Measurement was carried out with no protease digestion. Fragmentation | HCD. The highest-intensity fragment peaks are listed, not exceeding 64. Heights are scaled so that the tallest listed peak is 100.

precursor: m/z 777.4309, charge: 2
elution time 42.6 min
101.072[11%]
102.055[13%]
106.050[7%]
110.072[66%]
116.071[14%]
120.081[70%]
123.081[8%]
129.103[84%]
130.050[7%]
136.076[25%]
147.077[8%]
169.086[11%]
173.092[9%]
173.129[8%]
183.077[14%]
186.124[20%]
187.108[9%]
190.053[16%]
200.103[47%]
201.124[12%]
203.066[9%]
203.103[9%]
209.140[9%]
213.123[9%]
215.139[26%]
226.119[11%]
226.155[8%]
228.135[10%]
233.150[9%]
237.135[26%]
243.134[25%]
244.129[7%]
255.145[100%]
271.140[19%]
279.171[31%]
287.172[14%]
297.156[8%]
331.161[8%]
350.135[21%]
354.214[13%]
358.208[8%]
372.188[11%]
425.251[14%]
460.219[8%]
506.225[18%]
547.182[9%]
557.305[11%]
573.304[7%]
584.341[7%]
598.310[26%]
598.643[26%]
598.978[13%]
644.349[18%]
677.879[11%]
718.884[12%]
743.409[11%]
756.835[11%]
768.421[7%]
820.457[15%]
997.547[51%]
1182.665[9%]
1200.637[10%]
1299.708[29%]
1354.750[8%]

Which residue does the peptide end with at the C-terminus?
Valine [V].

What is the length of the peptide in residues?
15 residues.

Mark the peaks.
mz,ion
101.07,imm(Q)
110.07,imm(H)
136.08,imm(Y)
183.08,b2-NH3
200.10,b2
237.14,y2-H2O
255.15,y2
271.14,b3
287.17,int. TGK
297.16,int. PAQ
354.21,y3
358.21,int. ATGK
372.19,b4
425.25,y4
460.22,int. PAQY
557.31,b6
573.30,int. PAQYI
677.88,y13++
718.88,b14++
768.42,parent-H2O++
997.55,y9
1182.67,y11
1200.64,b12
1299.71,b13
1354.75,y13

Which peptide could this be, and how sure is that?
AQATGKPAQYIAVHV - 0.99